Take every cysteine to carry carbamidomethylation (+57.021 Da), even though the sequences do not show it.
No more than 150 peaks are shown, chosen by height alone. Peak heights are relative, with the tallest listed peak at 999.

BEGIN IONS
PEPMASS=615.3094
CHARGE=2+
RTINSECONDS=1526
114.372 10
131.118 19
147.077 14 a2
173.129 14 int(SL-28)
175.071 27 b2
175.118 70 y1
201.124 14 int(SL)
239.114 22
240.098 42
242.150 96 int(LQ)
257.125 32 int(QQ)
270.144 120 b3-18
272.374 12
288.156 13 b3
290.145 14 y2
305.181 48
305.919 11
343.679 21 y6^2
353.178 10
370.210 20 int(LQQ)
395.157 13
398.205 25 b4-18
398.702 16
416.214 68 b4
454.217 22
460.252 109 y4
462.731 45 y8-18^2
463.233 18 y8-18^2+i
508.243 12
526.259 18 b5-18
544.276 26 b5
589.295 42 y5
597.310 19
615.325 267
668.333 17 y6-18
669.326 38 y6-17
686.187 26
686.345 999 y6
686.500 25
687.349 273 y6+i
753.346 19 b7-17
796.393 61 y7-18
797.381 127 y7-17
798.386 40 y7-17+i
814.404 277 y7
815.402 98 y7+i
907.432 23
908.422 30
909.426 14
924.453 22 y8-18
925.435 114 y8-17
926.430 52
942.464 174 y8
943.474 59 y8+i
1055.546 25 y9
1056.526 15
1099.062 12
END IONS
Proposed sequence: SSLQQPEGIDR
Chance of being right: 99%
Mods: none
Theoretical neutral mass: 1228.6048 Da
Precursor mass error: -0.4 ppm
Intensity explained: 81%
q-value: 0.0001
Source protein: Phosphodiesterase (Pde1a, A0A8I5Y792)
Residues: 367-377
Species: Rattus norvegicus

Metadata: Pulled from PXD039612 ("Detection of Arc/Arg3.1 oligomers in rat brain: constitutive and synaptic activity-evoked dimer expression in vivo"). The sample was obtained from Rattus norvegicus. Digestion was done with trypsin. Instrument and fragmentation method: Orbitrap Exploris 480, HCD.